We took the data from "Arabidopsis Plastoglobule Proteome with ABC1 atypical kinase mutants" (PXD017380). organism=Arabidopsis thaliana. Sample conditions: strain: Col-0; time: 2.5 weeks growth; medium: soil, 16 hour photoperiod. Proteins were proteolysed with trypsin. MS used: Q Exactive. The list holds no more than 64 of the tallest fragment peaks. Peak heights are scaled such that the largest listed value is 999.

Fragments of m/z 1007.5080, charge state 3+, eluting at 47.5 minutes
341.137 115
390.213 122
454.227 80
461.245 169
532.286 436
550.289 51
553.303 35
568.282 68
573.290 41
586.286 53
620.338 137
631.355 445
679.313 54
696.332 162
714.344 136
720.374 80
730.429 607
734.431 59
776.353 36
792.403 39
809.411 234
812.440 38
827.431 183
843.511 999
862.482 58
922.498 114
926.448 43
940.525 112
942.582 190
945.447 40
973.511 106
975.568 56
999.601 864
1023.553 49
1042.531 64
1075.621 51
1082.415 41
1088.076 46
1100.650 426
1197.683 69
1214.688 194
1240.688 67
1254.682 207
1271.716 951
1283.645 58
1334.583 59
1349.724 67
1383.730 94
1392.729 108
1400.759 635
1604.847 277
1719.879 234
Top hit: EQTLNQLLTEMDGFEGNTGVIVVAATNR
Est. probability: 0.99
Molecular formula: C128H210N36O46S; Error: +3.3 ppm; Intensity explained: 84%; Backbone bonds with an ion: 18 of 27; Order taken from the database: E1-N5, T9-M11, G13-F14, T26-R28
Annotated peaks:
- y3, 390.213
- y4, 461.245
- y5, 532.286
- y6, 631.355
- y7, 730.429
- y8, 843.511
- y9, 942.582
- y10, 999.601
- y11, 1100.650
- y12, 1214.688
- y13, 1271.716
- y14, 1400.759
- y16, 1604.847
- y17, 1719.879
- b5, 586.286
- b6, 714.344
- b7, 827.431
- b8, 940.525
- y13-NH3, 1254.682
- y14-NH3, 1383.730
- b4-H2O, 454.227
- b5-H2O, 568.282
- b6-H2O, 696.332
- b7-H2O, 809.411
- b8-H2O, 922.498
- b9-H2O, 1023.553
- b11-H2O, 1283.645